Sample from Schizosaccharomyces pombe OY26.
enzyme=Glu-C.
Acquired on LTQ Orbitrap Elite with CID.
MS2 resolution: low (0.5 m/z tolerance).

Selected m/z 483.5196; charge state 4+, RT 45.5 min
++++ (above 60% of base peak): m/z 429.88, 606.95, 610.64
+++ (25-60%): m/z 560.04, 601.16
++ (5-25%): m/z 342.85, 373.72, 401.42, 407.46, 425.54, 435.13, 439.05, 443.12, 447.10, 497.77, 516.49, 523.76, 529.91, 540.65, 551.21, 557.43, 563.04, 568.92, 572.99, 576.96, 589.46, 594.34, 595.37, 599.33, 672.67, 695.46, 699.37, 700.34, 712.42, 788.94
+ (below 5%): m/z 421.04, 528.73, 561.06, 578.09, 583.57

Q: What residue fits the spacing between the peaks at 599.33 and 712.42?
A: The interval measures 113.09 and matches leucine or isoleucine (L/I), residue mass 113.08.

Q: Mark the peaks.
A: 516.49 -> y9^2+; 560.04 -> y10^2+; 610.64 -> y11^2+; 568.92 -> y16^3+; 606.95 -> y17^3+; 599.33 -> b6; 712.42 -> b7; 523.76 -> b15^3+; 407.46 -> b8^2+ or y11^3+

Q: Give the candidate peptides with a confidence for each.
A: INKGEGITSGLRKVDKSE
Probability: 99%

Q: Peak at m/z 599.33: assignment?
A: m/z 599.33 corresponds to b6, i.e. the first 6 residues (INKGEG), charge 1+.

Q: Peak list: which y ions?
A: y9, y10, y11, y16 and y17.

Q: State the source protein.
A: Adenylyl cyclase-associated protein (cap1, P36621), residues 341 to 358.